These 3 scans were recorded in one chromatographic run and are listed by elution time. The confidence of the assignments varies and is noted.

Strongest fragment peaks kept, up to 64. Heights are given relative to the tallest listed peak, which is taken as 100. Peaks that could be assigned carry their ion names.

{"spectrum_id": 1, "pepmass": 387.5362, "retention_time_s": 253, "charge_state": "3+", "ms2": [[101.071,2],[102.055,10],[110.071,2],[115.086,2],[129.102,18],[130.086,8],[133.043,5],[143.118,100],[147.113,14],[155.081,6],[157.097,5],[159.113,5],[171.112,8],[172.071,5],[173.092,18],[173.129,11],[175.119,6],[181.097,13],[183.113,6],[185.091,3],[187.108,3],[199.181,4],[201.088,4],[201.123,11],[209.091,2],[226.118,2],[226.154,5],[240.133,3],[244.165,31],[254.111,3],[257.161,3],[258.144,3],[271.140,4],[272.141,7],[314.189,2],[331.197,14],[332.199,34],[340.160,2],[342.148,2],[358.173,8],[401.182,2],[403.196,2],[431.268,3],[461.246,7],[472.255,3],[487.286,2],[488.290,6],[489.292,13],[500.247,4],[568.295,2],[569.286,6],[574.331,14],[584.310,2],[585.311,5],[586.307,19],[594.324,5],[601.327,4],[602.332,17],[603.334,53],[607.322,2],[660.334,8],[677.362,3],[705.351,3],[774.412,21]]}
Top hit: none found

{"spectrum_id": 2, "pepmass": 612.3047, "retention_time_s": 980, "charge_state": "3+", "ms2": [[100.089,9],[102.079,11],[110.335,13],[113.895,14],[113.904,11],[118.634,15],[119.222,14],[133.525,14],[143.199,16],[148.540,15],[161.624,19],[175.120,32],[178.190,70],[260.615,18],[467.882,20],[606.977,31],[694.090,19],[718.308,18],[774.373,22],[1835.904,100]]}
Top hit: unidentified

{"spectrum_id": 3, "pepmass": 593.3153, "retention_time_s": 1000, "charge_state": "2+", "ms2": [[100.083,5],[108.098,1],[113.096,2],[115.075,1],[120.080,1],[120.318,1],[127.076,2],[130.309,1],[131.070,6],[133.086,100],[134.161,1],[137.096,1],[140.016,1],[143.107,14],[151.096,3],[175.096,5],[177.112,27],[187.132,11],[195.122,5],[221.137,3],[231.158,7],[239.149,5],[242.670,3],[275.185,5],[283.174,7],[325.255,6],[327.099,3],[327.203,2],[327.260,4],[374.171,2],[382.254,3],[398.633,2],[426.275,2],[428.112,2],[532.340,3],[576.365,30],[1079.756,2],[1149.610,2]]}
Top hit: no confident match

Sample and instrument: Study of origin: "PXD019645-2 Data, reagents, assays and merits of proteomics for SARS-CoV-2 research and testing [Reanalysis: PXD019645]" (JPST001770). Proteins were subjected to digestion with trypsin. Acquired on Orbitrap Fusion Lumos.